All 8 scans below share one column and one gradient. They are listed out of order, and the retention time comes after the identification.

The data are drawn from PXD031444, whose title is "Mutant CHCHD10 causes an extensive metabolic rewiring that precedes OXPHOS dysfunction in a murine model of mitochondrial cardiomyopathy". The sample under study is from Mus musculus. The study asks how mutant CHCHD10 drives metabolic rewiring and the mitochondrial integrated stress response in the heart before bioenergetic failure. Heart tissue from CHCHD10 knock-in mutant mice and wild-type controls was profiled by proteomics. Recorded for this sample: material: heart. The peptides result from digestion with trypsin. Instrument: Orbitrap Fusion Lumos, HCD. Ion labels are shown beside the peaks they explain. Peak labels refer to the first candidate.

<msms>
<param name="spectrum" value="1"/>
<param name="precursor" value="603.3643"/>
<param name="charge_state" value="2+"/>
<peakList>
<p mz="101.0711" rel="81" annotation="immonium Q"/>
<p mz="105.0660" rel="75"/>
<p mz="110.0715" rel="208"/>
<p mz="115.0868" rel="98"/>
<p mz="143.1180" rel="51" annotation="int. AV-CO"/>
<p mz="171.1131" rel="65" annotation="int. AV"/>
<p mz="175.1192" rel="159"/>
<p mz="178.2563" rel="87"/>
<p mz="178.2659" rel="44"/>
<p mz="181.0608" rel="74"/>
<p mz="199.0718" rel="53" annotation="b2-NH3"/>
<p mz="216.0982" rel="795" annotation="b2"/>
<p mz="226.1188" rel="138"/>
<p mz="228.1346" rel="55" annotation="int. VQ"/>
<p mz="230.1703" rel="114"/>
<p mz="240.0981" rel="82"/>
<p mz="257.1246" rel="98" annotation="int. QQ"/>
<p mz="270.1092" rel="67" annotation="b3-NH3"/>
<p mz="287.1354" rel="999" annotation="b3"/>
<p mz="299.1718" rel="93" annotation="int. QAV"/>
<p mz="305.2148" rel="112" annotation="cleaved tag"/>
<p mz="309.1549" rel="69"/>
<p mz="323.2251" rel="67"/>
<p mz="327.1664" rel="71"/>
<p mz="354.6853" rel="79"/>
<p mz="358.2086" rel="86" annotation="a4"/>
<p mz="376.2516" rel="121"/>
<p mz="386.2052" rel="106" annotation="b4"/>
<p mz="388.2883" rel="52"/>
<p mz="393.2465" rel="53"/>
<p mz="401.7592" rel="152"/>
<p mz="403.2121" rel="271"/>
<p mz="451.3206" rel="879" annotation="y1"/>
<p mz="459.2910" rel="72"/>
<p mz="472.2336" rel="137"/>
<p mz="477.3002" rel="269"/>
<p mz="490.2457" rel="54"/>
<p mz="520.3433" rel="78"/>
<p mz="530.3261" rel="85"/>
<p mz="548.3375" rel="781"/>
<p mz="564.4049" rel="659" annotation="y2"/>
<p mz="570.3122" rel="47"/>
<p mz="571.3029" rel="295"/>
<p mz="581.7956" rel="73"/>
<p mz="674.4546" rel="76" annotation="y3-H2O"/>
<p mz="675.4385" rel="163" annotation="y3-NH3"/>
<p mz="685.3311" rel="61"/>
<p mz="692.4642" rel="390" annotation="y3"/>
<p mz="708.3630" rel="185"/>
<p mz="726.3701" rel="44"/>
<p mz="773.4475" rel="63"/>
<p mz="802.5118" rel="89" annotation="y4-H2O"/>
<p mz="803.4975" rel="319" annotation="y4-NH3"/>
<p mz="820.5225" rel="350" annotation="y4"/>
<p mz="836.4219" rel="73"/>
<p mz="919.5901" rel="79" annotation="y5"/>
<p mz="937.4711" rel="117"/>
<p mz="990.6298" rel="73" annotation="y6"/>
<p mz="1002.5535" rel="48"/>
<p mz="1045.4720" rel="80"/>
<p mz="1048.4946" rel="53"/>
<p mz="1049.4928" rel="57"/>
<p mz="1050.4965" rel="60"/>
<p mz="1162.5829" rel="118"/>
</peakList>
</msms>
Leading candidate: SQAVQQLK[+304.2071]
How sure: very strong, 99%
RT (min): 20.6

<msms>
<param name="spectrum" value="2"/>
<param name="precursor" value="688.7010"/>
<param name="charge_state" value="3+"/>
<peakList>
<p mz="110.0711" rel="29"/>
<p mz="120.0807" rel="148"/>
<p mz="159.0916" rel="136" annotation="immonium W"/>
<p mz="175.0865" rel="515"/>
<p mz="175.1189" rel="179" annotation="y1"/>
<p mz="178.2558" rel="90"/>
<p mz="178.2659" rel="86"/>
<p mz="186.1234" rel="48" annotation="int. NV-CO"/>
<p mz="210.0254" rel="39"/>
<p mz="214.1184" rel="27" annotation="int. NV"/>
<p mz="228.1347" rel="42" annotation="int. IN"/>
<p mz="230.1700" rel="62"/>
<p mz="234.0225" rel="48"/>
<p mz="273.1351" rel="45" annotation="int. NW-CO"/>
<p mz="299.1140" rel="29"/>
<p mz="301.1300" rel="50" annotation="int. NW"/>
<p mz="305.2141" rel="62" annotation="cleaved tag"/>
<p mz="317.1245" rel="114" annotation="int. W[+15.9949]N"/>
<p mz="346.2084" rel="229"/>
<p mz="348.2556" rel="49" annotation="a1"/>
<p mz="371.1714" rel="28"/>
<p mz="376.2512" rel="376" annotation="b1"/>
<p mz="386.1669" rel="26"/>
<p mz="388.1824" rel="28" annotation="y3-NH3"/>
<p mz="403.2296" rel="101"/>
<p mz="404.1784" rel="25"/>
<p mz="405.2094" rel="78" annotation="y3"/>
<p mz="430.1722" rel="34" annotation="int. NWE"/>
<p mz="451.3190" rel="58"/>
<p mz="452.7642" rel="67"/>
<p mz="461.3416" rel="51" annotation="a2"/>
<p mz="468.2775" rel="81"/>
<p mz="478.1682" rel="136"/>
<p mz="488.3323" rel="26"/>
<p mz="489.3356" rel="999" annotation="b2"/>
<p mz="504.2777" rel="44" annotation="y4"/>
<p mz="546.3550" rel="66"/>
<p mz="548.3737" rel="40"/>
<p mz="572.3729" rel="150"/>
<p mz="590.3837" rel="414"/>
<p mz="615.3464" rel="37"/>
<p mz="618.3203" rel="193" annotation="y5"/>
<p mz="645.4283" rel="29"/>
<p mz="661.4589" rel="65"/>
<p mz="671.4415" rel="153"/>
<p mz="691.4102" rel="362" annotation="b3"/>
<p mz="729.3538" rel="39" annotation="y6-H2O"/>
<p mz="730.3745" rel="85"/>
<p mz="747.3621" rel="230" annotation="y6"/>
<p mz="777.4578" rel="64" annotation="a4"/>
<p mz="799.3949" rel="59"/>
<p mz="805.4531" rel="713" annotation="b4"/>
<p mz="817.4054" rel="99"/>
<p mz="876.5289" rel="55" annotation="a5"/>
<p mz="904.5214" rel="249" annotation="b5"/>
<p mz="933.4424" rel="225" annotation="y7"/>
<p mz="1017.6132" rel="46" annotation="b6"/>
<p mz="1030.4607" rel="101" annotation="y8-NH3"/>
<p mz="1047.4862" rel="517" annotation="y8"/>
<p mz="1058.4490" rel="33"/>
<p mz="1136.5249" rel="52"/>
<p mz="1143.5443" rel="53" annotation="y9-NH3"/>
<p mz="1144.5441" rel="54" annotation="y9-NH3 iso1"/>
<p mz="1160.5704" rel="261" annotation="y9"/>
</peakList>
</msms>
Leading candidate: [+304.2071]-AIW[+15.9949]NVINWENVTER
How sure: strong, 90%
RT (min): 95.7

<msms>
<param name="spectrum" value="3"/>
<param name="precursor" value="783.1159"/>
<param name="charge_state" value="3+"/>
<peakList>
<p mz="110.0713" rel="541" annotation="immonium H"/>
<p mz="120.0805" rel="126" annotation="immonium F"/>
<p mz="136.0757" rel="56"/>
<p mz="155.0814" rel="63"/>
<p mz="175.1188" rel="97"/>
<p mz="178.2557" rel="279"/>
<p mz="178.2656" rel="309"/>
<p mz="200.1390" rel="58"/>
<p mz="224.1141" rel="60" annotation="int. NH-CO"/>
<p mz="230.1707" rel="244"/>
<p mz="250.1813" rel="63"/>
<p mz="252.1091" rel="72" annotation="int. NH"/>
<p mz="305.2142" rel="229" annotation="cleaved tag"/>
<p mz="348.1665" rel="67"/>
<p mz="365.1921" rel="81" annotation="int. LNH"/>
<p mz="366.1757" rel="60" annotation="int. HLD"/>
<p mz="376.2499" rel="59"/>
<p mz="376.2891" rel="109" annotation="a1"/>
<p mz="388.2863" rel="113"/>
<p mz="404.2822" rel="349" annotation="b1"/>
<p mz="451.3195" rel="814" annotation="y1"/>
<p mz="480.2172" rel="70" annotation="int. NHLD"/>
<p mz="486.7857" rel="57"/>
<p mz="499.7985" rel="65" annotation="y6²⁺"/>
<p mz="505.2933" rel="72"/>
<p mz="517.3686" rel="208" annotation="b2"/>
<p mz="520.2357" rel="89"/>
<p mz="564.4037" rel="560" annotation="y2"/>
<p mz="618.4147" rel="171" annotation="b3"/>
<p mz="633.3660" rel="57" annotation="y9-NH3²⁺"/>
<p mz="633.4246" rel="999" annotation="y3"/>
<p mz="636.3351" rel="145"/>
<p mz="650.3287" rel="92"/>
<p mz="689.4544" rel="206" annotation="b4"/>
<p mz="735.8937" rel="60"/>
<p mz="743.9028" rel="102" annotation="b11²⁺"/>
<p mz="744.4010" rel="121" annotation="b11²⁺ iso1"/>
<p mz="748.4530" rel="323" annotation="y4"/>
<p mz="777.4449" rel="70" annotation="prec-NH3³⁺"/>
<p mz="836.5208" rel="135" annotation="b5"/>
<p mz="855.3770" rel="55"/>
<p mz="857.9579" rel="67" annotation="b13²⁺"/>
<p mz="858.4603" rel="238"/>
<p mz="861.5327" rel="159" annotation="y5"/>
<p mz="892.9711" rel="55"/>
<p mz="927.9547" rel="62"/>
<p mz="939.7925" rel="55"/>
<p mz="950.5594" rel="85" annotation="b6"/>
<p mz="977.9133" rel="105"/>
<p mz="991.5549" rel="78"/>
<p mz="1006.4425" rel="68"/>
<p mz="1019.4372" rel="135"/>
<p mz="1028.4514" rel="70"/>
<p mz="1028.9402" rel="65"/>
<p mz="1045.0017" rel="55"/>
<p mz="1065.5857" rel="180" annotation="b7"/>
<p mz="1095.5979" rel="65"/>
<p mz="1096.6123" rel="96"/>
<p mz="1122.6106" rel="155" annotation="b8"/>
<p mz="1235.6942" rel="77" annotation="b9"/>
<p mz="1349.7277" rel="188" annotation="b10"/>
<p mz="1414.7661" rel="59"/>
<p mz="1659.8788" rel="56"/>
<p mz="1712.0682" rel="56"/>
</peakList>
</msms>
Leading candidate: [+304.2071]-VITAFNDGLNHLDS[-18.0106]LK[+304.2071]
How sure: strong, 90%
RT (min): 91.4

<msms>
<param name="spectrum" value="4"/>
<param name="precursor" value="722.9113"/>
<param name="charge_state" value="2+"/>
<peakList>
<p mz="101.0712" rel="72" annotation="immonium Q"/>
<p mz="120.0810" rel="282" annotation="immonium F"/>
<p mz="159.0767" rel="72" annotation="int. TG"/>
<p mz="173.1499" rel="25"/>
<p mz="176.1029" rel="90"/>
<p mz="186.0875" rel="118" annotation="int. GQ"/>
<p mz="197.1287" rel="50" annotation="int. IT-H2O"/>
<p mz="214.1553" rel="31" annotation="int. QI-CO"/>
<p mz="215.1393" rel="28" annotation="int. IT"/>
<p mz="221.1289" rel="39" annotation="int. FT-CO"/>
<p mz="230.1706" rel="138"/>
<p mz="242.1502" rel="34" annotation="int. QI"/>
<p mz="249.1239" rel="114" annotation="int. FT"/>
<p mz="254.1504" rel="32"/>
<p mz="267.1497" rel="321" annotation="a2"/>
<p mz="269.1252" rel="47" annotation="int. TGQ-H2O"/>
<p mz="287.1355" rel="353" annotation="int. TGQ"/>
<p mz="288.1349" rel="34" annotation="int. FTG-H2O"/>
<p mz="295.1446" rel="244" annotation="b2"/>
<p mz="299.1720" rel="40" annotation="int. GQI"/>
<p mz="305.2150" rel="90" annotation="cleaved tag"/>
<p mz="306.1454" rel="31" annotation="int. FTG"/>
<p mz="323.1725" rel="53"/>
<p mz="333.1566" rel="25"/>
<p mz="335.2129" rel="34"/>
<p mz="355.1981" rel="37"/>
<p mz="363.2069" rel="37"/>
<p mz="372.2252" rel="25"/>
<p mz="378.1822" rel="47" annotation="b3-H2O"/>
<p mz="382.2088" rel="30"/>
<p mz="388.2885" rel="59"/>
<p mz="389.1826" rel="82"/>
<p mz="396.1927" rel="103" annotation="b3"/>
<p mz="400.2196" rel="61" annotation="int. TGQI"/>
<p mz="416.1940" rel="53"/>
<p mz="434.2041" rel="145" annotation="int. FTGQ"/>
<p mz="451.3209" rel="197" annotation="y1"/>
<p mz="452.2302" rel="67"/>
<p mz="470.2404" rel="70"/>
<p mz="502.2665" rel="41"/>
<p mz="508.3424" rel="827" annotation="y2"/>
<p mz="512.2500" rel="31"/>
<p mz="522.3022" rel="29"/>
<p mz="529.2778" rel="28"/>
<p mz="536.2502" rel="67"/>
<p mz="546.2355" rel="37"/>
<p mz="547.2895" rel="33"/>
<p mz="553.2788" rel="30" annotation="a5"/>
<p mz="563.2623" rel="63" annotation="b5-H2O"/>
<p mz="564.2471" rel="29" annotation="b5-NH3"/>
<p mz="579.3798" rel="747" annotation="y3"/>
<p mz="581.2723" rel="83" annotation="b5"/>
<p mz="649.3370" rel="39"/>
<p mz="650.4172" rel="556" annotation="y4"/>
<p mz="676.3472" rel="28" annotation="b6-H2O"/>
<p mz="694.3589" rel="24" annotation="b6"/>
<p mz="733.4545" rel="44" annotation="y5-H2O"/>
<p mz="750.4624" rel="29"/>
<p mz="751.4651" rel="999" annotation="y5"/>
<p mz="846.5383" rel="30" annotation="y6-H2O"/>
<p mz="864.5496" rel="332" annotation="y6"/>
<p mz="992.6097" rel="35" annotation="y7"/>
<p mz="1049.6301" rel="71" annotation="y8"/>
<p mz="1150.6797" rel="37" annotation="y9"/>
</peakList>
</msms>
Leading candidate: FFTGQITAAGK[+304.2071]
How sure: very strong, 99%
RT (min): 48.8

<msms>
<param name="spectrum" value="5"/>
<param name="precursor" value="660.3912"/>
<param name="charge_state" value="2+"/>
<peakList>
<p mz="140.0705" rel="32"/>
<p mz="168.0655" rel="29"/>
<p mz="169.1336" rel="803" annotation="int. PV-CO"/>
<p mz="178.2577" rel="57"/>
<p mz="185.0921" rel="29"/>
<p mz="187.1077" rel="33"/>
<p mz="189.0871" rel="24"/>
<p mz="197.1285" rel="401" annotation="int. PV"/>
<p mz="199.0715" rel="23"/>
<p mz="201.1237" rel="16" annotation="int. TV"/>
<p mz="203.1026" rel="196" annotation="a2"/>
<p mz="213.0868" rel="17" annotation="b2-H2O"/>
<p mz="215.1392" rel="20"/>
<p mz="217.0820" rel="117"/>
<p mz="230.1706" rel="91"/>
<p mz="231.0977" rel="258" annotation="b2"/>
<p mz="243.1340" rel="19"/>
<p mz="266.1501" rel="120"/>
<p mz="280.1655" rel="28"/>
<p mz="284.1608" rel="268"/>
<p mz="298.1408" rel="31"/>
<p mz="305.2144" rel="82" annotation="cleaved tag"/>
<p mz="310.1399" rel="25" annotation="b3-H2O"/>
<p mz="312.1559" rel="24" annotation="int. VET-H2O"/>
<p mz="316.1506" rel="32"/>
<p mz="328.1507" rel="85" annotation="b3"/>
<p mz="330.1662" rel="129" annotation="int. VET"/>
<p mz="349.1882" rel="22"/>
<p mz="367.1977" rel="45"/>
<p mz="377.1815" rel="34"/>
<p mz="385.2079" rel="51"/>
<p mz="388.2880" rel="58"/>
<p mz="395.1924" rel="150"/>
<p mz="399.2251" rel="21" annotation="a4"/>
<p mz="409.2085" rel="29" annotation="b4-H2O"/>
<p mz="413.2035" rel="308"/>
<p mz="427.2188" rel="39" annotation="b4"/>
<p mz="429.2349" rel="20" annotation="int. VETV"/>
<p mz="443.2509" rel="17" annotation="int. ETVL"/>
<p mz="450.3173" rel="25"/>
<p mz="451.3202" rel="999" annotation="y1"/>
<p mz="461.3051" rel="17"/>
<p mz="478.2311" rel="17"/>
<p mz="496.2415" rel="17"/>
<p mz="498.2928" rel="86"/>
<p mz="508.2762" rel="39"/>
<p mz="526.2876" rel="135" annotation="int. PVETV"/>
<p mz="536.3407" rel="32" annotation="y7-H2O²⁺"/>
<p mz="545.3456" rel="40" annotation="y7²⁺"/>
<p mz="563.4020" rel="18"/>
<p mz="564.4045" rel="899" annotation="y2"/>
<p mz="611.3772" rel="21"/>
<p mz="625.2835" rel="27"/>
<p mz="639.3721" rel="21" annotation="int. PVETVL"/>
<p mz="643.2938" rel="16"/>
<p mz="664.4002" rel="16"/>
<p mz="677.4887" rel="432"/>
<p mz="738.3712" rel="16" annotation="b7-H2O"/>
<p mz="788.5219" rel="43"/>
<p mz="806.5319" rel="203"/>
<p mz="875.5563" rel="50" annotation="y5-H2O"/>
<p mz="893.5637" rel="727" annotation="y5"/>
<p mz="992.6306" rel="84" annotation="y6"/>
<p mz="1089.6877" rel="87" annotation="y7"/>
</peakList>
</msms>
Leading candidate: TEPVETVLK[+304.2071]
How sure: very strong, 98%
RT (min): 53.7

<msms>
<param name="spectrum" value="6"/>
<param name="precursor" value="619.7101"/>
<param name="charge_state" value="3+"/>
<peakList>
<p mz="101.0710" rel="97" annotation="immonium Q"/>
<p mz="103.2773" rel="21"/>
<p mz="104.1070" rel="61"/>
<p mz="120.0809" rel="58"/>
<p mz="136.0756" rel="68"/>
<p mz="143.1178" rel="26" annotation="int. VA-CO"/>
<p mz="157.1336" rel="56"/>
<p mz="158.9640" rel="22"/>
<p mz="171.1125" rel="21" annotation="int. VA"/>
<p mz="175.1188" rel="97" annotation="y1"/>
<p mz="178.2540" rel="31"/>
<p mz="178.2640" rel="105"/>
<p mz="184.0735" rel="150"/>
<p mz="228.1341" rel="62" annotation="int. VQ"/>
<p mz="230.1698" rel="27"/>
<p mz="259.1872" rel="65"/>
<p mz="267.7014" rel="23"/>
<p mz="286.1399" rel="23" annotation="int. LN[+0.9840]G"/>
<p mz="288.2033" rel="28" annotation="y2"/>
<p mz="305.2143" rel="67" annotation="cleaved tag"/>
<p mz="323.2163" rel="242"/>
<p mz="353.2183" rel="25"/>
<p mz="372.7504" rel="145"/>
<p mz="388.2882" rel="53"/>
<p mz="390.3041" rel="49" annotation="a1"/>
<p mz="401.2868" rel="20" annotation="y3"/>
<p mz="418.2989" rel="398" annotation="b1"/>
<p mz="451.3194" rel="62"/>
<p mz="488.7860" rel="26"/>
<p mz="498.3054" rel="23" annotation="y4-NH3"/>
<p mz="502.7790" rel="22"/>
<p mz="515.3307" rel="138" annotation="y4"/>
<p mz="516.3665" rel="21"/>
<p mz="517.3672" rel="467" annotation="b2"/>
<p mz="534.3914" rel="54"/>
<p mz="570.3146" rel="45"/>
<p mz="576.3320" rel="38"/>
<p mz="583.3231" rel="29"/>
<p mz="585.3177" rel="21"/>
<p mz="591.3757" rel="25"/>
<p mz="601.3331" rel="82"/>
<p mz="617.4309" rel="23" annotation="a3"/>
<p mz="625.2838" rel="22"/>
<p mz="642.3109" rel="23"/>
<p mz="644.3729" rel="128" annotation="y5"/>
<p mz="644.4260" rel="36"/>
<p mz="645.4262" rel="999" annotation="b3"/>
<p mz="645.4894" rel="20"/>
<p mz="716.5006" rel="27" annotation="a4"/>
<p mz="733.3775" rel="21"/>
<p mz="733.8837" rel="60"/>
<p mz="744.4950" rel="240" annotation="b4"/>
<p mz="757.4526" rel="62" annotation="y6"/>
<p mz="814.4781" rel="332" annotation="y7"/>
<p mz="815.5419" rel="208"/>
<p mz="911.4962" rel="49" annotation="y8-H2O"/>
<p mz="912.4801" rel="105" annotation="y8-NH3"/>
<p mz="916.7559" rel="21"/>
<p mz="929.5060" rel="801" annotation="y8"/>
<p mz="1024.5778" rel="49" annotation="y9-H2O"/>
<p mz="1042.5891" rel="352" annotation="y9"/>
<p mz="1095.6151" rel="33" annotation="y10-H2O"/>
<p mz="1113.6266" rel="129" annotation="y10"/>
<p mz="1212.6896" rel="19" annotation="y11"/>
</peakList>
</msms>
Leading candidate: [+304.2071]-IVQVALN[+0.9840]GLENILR
How sure: very strong, 99%
RT (min): 101.9

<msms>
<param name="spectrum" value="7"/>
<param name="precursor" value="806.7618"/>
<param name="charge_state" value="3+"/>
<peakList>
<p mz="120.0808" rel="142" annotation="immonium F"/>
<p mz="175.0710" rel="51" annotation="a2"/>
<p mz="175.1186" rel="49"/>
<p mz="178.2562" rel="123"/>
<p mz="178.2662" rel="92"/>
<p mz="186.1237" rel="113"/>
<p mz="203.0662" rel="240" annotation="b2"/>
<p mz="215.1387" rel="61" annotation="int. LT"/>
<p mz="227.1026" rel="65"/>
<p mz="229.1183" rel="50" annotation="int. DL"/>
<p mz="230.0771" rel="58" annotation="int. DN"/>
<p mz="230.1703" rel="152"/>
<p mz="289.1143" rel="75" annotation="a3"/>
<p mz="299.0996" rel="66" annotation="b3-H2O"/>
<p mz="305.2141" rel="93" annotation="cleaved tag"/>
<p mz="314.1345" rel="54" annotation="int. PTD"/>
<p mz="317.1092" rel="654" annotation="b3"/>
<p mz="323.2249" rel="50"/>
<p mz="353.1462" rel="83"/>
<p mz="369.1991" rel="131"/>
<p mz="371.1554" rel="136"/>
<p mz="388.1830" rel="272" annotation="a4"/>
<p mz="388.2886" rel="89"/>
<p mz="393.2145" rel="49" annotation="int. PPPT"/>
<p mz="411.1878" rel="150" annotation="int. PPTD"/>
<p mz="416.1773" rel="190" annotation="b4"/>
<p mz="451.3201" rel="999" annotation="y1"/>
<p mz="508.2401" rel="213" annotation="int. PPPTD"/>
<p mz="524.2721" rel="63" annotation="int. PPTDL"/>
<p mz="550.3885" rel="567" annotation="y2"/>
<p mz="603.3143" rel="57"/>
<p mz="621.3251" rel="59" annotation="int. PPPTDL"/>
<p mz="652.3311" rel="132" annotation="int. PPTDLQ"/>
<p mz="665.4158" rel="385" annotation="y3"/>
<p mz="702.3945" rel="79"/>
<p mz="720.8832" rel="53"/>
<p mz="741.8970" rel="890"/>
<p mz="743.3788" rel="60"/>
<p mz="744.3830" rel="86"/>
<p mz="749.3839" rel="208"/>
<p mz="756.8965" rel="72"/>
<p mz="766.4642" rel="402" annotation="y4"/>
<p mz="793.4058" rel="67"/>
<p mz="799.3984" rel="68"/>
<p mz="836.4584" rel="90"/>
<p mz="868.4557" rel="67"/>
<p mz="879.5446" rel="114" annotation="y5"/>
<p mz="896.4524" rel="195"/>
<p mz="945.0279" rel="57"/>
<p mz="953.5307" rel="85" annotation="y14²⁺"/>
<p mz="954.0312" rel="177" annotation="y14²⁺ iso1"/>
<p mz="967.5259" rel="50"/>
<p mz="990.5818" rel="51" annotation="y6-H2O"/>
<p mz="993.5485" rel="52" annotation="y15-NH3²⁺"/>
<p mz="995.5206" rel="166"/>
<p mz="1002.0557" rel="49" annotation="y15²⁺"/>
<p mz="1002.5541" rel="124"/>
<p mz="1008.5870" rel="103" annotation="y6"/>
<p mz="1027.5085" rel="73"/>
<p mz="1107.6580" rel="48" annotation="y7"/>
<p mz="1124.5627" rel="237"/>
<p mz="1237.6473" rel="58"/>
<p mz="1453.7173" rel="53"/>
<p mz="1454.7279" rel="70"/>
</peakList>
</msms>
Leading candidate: SDNVPPPTDLQFVELTDVK[+304.2071]
How sure: very strong, 99%
RT (min): 85.0

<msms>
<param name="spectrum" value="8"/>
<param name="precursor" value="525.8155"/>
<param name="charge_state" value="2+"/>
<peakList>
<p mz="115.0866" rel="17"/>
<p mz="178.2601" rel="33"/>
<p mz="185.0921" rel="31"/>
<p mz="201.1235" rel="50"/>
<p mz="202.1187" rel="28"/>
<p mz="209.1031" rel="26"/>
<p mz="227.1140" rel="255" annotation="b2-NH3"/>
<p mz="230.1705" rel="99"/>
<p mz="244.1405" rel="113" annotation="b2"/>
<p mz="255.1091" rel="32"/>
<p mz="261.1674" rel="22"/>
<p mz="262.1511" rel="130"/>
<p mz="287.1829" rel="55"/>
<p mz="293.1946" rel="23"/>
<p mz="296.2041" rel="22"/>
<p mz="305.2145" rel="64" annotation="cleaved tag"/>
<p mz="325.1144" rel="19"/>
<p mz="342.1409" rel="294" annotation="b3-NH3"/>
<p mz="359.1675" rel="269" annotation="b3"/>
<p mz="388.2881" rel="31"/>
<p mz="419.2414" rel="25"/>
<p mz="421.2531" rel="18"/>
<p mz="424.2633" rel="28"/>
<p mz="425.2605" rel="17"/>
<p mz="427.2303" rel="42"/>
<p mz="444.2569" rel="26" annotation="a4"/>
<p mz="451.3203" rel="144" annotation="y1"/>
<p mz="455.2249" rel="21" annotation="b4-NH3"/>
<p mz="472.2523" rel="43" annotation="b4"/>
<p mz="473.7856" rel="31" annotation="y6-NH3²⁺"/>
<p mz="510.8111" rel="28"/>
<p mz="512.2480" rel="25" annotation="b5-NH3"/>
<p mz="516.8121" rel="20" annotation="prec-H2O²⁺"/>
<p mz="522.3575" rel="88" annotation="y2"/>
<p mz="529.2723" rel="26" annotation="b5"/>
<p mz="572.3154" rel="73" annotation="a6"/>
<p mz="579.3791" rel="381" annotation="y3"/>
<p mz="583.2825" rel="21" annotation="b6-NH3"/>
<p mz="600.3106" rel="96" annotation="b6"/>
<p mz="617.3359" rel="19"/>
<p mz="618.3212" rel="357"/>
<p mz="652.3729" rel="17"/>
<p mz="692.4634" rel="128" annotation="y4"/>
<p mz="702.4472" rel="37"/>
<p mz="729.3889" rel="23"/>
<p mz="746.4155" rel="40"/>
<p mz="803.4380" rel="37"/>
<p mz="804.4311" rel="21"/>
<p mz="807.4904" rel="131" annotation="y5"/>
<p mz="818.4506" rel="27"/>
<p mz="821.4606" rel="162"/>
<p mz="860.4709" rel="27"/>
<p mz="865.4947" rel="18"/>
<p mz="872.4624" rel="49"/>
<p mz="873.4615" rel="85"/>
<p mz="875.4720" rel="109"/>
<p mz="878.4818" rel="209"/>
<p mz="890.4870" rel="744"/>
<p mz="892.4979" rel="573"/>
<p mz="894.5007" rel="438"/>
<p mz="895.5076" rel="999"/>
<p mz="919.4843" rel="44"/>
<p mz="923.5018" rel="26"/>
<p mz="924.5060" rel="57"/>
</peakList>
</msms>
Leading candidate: SRDIGAK[+304.2071]
How sure: very strong, 98%
RT (min): 10.4